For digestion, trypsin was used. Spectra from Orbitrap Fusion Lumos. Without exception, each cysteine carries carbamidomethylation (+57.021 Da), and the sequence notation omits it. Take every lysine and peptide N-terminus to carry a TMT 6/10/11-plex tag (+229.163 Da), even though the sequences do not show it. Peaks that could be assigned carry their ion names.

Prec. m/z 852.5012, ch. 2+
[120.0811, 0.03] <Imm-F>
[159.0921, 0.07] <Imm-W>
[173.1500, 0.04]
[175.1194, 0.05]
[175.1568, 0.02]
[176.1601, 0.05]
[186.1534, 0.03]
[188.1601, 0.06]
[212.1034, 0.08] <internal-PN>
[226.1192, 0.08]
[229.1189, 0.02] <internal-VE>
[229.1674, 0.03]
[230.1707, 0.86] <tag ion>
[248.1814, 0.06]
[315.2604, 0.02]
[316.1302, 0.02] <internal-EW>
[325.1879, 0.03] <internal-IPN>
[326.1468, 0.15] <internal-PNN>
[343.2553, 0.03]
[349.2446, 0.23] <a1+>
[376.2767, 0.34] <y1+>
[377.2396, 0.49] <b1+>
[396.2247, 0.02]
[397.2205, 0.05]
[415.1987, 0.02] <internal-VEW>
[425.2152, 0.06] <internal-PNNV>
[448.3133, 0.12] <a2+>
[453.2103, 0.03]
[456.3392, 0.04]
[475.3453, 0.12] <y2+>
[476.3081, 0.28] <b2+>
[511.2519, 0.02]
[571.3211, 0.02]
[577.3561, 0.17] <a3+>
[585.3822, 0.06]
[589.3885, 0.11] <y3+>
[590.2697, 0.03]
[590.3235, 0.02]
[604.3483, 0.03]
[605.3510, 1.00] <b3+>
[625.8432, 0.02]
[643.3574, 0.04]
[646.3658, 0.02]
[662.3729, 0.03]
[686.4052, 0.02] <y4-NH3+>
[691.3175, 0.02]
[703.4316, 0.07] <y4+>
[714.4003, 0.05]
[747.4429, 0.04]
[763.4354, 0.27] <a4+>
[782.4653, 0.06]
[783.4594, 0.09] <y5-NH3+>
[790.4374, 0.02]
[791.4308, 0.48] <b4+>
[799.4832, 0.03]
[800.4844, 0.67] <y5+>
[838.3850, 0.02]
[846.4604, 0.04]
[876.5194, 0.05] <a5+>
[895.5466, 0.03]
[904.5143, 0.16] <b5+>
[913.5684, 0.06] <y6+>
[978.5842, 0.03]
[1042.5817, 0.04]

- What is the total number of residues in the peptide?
  10 amino acid residues.

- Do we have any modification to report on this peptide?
  None to report.

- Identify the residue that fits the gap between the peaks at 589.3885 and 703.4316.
  Gap: 114.0431 | Match: asparagine (N) | Residue mass: 114.0429

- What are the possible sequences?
  FVEWIPNNVK - 99%

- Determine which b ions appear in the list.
  b1, b2, b3, b4 and b5.